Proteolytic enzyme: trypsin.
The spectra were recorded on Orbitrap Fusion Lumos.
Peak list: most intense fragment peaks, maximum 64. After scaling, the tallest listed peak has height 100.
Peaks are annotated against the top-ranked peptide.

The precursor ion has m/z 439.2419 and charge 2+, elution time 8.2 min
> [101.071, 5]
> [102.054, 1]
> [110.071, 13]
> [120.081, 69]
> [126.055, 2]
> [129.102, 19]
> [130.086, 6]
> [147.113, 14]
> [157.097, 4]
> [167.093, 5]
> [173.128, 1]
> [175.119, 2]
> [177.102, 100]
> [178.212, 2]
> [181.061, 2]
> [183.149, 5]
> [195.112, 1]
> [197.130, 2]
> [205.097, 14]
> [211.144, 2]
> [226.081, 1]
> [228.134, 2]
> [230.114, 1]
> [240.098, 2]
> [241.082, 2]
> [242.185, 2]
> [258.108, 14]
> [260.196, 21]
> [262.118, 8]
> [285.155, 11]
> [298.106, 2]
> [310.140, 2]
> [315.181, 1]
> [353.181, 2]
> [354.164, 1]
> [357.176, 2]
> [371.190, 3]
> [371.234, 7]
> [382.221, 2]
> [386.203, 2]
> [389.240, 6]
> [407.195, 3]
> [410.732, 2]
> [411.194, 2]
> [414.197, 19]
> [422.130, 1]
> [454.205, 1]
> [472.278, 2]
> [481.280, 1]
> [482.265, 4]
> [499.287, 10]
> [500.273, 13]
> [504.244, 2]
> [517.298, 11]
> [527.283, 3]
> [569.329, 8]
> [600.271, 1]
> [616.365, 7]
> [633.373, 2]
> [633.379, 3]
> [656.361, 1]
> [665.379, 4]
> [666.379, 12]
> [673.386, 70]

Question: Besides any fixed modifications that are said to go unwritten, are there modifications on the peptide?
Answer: No.

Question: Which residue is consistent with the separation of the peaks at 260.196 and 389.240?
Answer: Subtraction gives 129.044, which matches the residue mass of glutamate (E) (129.043).

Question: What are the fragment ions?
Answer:
- imm(Q), 101.071
- imm(E), 102.054
- imm(F), 120.081
- y1-H2O, 129.102
- y1-NH3, 130.086
- y1, 147.113
- int. GV, 157.097
- a2, 177.102
- b2, 205.097
- int. VQ, 228.134
- int. QE-CO, 230.114
- int. QE-H2O, 240.098
- y2-H2O, 242.185
- int. QE, 258.108
- y2, 260.196
- b3, 262.118
- int. GVQ, 285.155
- int. QEL-H2O, 353.181
- int. VQE, 357.176
- int. QEL, 371.190
- y3, 389.240
- y7++, 410.732
- int. GVQE, 414.197
- y4-H2O, 499.287
- y4-NH3, 500.273
- y4, 517.298
- b6-H2O, 600.271
- y5, 616.365
- y6-NH3, 656.361
- y6, 673.386

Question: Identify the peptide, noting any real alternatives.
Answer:
* GFGVQELK | near certain, 99%